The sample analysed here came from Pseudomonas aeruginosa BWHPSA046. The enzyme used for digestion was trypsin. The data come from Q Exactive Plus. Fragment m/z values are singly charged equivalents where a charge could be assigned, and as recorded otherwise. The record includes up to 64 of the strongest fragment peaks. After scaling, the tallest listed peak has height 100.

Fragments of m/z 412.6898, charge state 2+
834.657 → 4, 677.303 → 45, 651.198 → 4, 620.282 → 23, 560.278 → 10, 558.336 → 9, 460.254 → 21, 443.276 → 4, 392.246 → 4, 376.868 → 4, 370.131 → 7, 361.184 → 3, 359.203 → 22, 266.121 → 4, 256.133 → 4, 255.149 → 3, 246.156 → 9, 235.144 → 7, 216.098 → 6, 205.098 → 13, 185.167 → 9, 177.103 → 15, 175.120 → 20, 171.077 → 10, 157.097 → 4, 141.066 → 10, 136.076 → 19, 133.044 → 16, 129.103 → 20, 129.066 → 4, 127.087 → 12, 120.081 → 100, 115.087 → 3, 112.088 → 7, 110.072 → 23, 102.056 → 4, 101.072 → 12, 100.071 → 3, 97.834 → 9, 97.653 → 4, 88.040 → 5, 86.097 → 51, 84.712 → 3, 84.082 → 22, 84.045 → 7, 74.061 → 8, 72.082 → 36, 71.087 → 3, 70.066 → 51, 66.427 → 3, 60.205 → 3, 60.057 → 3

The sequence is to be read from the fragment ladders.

In neutral form, the 2+ precursor at m/z 412.6898 has a mass of 823.365 Da.

y-ion ladder, read starting at the C-terminus, from H2O plus a proton (19.018):
y1 175.120: +156.102 = R
y3 359.203: +184.083 = a gap that could be P + S
y4 460.254: +101.051 = T
y5 620.282: +160.028 = C(+57.02)
y6 677.303: +57.021 = G
MH+ exceeds the last y ion by 147.07, corresponding to F

Putting the steps together: FGC[Carbamidomethyl]T<184.083>R. This is not a full sequence.

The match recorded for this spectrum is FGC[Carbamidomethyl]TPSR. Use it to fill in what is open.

- PS: calculated 184.085, observed 184.083
Calculated mass 823.365 Da; observed 823.365 Da.

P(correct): 98%
Peaks accounted for:
175.12 y1
359.20 y3
460.25 y4
620.28 y5
677.30 y6
205.10 b2
177.10 a2
70.07 immonium P
74.06 immonium T
112.09 immonium R-NH3
120.08 immonium F
133.04 immonium C(cam)